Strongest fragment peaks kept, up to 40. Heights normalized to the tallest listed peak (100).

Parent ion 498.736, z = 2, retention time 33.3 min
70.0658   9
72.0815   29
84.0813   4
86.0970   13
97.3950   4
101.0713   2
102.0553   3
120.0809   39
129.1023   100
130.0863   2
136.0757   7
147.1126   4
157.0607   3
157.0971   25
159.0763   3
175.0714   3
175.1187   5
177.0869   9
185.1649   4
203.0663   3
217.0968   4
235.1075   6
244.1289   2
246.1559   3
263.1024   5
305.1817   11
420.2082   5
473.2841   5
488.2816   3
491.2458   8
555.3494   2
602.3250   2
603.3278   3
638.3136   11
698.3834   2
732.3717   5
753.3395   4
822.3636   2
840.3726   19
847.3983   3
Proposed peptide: GVSDFADGTK (99%)
Elemental formula: C42H65N11O17 | Observed mass: 995.457 Da | Order not shown by the fragments: G1-V2, G8-T9
Ion assignments:
147.1126  y1
305.1817  y3
420.2082  y4
491.2458  y5
638.3136  y6
753.3395  y7
840.3726  y8
157.0971  b2
244.1289  b3
130.0863  y1-NH3
822.3636  y8-H2O
129.1023  a2
159.0763  int GT
175.0714  int SD-CO
203.0663  int SD
235.1075  int DF-CO
263.1024  int DF
72.0815  immonium V
84.0813  immonium K-NH3
120.0809  immonium F

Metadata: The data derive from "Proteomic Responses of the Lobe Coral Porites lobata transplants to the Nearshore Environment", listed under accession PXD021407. The sample is from Porites lobata. Experimental condition: material: coral fragment; extract: host S9 post-mitochondrial protein fraction, tryptic digest. The enzyme used for digestion was trypsin. Note that the data were acquired on Q Exactive with HCD fragmentation.